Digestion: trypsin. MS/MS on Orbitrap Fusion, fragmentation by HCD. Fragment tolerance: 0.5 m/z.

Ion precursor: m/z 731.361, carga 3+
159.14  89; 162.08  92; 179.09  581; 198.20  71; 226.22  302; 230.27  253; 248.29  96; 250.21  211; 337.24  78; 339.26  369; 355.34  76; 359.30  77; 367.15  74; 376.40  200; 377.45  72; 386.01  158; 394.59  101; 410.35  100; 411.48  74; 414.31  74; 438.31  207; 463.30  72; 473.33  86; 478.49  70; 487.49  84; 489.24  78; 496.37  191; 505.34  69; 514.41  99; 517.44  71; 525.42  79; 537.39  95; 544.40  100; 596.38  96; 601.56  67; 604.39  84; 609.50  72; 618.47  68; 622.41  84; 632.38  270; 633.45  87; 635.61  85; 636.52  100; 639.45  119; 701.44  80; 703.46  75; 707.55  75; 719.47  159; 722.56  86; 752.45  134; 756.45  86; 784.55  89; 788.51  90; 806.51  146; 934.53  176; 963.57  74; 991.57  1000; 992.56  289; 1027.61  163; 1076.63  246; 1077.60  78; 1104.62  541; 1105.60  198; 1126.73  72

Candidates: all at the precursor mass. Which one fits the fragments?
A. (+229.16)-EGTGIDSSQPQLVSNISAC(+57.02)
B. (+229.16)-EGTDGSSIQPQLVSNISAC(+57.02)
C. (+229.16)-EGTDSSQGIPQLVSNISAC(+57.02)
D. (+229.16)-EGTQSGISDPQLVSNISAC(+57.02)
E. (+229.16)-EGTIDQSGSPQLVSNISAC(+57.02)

The answer is C. Number of matched b and y ions: 7 for A, 8 for B, 11 for C, 7 for D and 7 for E.

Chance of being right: 98%
Peaks accounted for:
y9 or b8: 991.57
y1: 179.09
b9: 1104.62
b4: 632.38
y2: 250.21
b9 isotope: 1105.60
b7: 934.53
b5: 719.47
b6: 806.51
b6-H2O: 788.51
b4 isotope: 633.45
a4: 604.39
b5-H2O: 701.44
y3: 337.24
b1: 359.30
b3: 517.44
b10++: 601.56